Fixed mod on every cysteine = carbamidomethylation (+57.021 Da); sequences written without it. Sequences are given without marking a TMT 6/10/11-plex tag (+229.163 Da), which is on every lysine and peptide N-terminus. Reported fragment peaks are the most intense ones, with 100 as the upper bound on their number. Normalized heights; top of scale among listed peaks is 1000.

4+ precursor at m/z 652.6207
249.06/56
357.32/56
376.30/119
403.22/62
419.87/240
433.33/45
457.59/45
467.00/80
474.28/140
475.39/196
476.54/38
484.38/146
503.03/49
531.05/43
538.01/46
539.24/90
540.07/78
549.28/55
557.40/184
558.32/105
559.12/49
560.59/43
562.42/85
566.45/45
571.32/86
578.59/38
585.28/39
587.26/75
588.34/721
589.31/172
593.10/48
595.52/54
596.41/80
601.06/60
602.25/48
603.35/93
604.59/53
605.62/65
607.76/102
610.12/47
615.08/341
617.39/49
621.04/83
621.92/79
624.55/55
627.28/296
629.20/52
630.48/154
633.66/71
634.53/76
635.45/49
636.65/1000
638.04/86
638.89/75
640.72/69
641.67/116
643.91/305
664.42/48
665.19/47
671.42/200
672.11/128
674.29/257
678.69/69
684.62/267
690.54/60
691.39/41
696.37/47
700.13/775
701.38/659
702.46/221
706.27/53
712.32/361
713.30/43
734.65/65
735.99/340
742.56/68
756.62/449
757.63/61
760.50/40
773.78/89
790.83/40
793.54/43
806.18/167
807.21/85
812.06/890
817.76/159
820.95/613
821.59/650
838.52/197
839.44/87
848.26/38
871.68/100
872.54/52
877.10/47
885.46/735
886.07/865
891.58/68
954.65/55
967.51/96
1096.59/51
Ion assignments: 403.22 y3 +LDR, 474.28 y4 +A, 588.34 y5 +N, 838.52 y7 +HL, 419.87 y7++, 967.51 y8 +E, 484.38 y8++, 1096.59 y9 +E, 690.54 y12++ +IGL, 891.58 y16++, 684.62 y18+++ +RI, 557.40 b3 +VLD, 615.08 b9++, 671.42 b10++ +I, 700.13 b11++ +G, 756.62 b12++ +L, 820.95 b13++ +E, 885.46 b14++ +E, 636.65 b15+++ +H, 674.29 b16+++ +L, 712.32 b17+++ +N, 735.99 b18+++ +A, 773.78 b19+++ +L, 571.32 y5-NH3, 812.06 b20+++ or b13-H2O++, 589.31 y5 isotope, 839.44 y7 isotope
Best hit: VLDRISTTLIGLEEHLNALDR [0.99]
Formula: C111[13C]4H196N31[15N]O36
Calculated mass: 2606.4595 Da
Share of listed intensity explained: 53%
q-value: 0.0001
Taxon: Rattus norvegicus
Order not shown by the fragments: V1-D3, R4-I5, S6-L9, D20-R21

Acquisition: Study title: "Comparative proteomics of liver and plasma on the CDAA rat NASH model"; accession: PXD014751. The sample was taken from Rattus norvegicus. Sample details: strain: Han Wistar (RjHan:WI); time: 12 weeks on diet; diet: CDAA and CSAA animals mixed in one TMT plex. Digestion was done with trypsin. Tandem mass spectra were obtained on Orbitrap Fusion Lumos by means of CID fragmentation. The fragment scans are low resolution (about ±0.5 m/z).